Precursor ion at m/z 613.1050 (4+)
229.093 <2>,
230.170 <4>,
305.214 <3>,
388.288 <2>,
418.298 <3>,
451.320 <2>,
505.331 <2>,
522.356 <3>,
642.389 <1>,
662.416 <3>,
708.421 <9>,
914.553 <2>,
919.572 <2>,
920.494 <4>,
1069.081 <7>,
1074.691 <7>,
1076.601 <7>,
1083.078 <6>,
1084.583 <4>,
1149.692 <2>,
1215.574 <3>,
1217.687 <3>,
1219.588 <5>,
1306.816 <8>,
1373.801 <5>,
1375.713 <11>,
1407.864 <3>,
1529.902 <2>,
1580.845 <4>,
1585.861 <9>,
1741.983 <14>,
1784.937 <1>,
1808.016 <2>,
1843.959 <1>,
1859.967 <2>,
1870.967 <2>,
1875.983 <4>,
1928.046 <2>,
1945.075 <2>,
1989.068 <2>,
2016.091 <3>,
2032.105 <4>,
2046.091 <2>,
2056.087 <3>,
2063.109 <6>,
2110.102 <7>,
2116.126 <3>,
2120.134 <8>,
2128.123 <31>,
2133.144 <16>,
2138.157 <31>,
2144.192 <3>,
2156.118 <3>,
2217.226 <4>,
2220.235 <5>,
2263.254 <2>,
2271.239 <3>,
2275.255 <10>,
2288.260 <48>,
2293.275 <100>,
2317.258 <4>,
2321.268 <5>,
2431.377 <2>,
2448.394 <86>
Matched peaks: y1 +K(tmtpro) 451.320, y2 +A 522.356, y4 +GE 708.421, y6 +PN(deam) 920.494, y7 +R 1076.601, y10 +PSD 1375.713, y11 +K(tmtpro) 1808.016, y12 +H 1945.075, y13 +S 2032.105, b1 +(tmtpro)-L 418.298, b2 +S 505.331, b3 +H 642.389, b4 +K(tmtpro) 1074.691, b7 +PSD 1373.801, b8 +R 1529.902, b10 +PN(deam) 1741.983, b12 +GE 1928.046, cleaved tag 305.214
Best hit: (tmtpro)-LSHK(tmtpro)PSDRPN(deam)GEAK(tmtpro) [strong, 90%]
Modifications: a TMTpro tag on the N-terminus, a TMTpro tag on K4, deamidation on N10 and a TMTpro tag on K14
Explained intensity: 15%
Backbone bonds with an ion: 9 of 13

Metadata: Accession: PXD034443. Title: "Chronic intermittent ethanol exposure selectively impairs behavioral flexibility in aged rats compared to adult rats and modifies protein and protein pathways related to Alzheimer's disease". Sample source (organism): Rattus norvegicus. Sample conditions: material: hippocampus; time: young adult (8 weeks old at start); tmt mix: ethanol gavage and water gavage rats; fraction: 8. Peptides were produced with trypsin as the protease. Acquisition was done on Q Exactive HF.